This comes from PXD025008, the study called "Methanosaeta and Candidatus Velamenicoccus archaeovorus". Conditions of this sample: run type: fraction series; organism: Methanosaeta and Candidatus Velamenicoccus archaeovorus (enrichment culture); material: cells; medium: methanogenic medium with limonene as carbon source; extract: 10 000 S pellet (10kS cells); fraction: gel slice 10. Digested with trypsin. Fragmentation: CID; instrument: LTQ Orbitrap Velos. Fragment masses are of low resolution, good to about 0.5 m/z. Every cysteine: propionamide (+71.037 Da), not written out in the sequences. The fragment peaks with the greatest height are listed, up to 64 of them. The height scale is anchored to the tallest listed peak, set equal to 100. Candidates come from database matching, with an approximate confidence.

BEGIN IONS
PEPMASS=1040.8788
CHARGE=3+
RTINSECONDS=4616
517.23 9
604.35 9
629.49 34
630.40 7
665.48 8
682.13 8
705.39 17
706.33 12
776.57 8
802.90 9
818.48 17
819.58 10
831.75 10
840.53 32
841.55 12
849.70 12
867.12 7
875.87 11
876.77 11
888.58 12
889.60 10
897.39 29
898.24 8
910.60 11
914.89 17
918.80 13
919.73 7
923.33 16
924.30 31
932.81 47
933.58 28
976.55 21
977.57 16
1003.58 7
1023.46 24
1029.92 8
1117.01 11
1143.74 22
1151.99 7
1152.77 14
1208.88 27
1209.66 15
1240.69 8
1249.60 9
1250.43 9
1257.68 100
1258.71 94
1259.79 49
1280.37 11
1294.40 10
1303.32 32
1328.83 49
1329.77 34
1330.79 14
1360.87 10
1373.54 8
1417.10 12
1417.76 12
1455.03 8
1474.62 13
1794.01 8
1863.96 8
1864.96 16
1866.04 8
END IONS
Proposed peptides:
1. RIFSSTDLESLLMGELAPLASAITSDINR, probability 90%
Molecular formula: C135H226N36O46S; Calculated mass: 3119.6173 Da; Mass error: -0.9 ppm; Bonds covered: 11 of 28; Measured neutral mass: 3119.615 Da; Order not fixed by the main ion series: R1-L11, M13-E15, P18-A20, D26-R29
Marked peaks:
y4	517.23
y5	604.35
y12++	629.49
b12++	682.13
y6	705.39
y7	818.48
y7 M+1	819.58
b15++	840.53
b16++	897.39
b17++	932.81
y9	976.55
y9 M+1	977.57
b21++	1117.01
b22++	1151.99
b23++	1208.88
y12-NH3	1240.69
b11	1249.60
b11 M+1	1250.43
y12	1257.68
y12 M+1	1258.71
y13	1328.83
y13 M+1	1329.77
b27++ or y27-H2O++	1417.10
b17	1863.96